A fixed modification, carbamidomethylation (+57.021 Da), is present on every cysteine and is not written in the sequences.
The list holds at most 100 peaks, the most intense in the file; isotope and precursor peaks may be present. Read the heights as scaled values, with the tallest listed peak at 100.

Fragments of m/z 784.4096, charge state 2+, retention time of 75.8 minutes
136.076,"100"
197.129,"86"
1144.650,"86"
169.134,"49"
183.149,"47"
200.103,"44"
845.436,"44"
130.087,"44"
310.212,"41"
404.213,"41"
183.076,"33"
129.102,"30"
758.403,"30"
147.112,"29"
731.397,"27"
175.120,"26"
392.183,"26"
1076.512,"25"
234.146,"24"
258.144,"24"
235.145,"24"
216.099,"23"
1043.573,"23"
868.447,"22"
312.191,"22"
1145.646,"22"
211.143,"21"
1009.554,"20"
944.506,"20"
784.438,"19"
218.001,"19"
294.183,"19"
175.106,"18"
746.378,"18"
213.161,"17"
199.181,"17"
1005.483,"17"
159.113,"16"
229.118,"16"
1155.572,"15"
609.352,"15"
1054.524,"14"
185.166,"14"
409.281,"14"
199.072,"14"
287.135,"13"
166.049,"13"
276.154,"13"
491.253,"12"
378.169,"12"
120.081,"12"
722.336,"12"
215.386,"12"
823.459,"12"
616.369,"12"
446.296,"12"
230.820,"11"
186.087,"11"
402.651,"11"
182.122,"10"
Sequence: TTPLTWHDVIGAEK (firm)
Precursor mass error: +0.3 ppm
Explained intensity: 19%
Backbone bonds with an ion: 8 of 13
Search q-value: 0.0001
Protein match: Uracil-DNA glycosylase (ung, B4F058)
Position in protein: 2-15
Species: Proteus mirabilis
Residues whose order the peaks leave open: T1-L4, V9-I10, G11-A12
Fragment matches: 129.10: y1-H2O | 130.09: y1-NH3 | 147.11: y1 | 175.11: a2 | 258.14: y2-H2O | 276.15: y2 | 404.21: y4 | 616.37: y6 | 731.40: y7 | 868.45: y8 | 1054.52: y9 | 1155.57: y10

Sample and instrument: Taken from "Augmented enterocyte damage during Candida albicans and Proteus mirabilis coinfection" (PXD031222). The study covers Candida albicans and Proteus mirabilis HI4320. Cleavage enzyme: trypsin. Analysis was carried out on Q Exactive HF.